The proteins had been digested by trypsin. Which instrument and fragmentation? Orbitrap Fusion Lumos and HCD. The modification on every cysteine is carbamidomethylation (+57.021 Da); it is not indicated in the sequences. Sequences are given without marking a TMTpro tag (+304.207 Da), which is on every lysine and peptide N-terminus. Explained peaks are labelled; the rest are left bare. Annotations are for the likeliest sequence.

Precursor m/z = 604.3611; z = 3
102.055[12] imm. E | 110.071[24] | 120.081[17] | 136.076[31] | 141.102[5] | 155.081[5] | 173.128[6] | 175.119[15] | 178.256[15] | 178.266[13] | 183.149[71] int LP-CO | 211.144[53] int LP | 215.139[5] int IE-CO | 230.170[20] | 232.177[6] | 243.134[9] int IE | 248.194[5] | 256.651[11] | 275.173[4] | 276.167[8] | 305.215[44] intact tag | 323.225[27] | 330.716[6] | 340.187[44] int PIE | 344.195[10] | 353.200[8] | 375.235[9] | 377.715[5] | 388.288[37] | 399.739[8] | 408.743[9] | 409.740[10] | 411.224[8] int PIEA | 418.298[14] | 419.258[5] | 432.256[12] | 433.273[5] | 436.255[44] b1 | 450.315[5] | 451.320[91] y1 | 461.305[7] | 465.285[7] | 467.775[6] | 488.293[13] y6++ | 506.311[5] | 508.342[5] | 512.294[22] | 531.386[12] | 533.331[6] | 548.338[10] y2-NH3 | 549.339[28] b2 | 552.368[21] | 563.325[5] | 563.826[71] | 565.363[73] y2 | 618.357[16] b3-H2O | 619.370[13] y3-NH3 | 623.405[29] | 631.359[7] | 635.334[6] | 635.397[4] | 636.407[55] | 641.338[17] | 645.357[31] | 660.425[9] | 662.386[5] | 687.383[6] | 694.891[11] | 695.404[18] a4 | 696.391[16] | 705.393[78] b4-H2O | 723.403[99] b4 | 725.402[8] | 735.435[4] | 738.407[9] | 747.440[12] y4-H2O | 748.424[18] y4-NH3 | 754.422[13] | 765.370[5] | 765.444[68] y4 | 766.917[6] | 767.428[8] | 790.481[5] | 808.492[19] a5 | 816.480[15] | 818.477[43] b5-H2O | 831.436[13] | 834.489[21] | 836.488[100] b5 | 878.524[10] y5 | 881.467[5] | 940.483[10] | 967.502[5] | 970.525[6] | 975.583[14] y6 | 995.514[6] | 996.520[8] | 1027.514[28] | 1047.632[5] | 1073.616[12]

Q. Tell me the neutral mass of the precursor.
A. (m/z − 1.00728) × 3 = 1810.061 Da.

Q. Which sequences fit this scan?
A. MISSLPIEANK
Reliability: firm, 99%
Runners-up: none close

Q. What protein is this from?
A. Collagen alpha-5(VI) chain (Col6a5, A6H584), residues 56 to 66; number of other genes with the same peptide: 1.

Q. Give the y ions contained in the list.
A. y1, y2, y4, y5 and y6.

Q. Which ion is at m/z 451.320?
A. m/z 451.320 is y1: the last residue (K), charge 1+.